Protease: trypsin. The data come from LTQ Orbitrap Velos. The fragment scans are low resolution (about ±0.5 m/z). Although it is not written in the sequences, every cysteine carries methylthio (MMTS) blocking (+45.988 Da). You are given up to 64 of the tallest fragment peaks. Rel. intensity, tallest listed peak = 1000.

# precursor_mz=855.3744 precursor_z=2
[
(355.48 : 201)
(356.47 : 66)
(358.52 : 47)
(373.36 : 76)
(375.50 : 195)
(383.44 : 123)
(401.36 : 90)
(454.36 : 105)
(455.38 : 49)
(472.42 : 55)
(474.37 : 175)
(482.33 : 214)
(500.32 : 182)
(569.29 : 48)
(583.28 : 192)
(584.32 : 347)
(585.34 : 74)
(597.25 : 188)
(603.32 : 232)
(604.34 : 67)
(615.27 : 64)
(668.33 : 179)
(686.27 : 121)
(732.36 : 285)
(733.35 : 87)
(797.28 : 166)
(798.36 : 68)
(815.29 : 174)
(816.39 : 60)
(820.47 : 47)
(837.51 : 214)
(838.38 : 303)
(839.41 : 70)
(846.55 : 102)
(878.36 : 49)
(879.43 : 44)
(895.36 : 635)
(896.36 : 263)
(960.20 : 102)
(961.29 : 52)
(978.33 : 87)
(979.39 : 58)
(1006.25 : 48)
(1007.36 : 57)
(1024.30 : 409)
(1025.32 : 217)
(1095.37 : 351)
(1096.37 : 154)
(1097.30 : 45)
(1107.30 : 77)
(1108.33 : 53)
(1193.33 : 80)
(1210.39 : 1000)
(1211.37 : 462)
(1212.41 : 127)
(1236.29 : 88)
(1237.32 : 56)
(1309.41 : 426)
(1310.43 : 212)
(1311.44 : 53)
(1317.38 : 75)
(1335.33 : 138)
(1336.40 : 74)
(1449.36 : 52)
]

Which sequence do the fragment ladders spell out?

The 2+ precursor at m/z 855.3744 corresponds to a neutral mass of 1708.734 Da.

y ions, from the C-terminus, starting at water plus a proton (19.018):
y? 474.37: +455.35 = a stretch that the mass alone does not identify
y? 603.32: +128.95 = E
y? 732.36: +129.04 = E
y? 895.36: +163.00 = Y
y? 1024.30: +128.94 = E
y? 1095.37: +71.07 = A
y? 1210.39: +115.02 = D
y? 1309.41: +99.02 = V
Step from the last y ion to MH+: 400.33 = a stretch that the mass alone does not identify

b series, reading in from the N-terminus, initial value a proton (1.007):
b? 401.36: +400.35 = a stretch that the mass alone does not identify
b? 500.32: +98.96 = V
b? 615.27: +114.95 = D
b? 686.27: +71.00 = A
b? 815.29: +129.02 = E
b? 978.33: +163.04 = Y
b? 1107.30: +128.97 = E
b? 1236.29: +128.99 = E
b? 1335.33: +99.04 = V
b? 1449.36: +114.03 = N
Taking water and the last b ion from MH+ leaves 242.37 = maybe E + L/I, or K/Q + N; order not shown

So far the sequence reads [gap 400.35]VDAEYEEVN[gap 242.37], with masses in place of the unread parts.

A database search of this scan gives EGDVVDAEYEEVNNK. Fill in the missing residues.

EGDV accounts for the 400.35 gap (calc. 400.159).
NK accounts for the 242.37 gap (calc. 242.138).
Calculated mass 1708.743 Da; observed 1708.734 Da.

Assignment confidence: 99%
Marked peaks: b4 (401.36) | y4 (474.37) | b5-H2O (482.33) | b5 (500.32) | b6-H2O (597.25) | y5 (603.32) | y5 isotope (604.34) | b6 (615.27) | b7-H2O (668.33) | b7 (686.27) | y6 (732.36) | y6 isotope (733.35) | b8-H2O (797.28) | b8-H2O isotope (798.36) | b8 (815.29) | b8 isotope (816.39) | p-H2O++ (846.55) | y7-NH3 (878.36) | y7 (895.36) | y7 isotope (896.36) | b9 (978.33) | b9 isotope (979.39) | y8-NH3 (1007.36) | y8 (1024.30) | y8 isotope (1025.32) | y9 (1095.37) | y9 isotope (1096.37) | b10 (1107.30) | b10 isotope (1108.33) | y10-NH3 (1193.33) | y10 (1210.39) | y10 isotope (1211.37) | b11 (1236.29) | b11 isotope (1237.32) | y11 (1309.41) | y11 isotope (1310.43) | b12-H2O (1317.38) | b12 (1335.33) | b12 isotope (1336.40) | b13 (1449.36)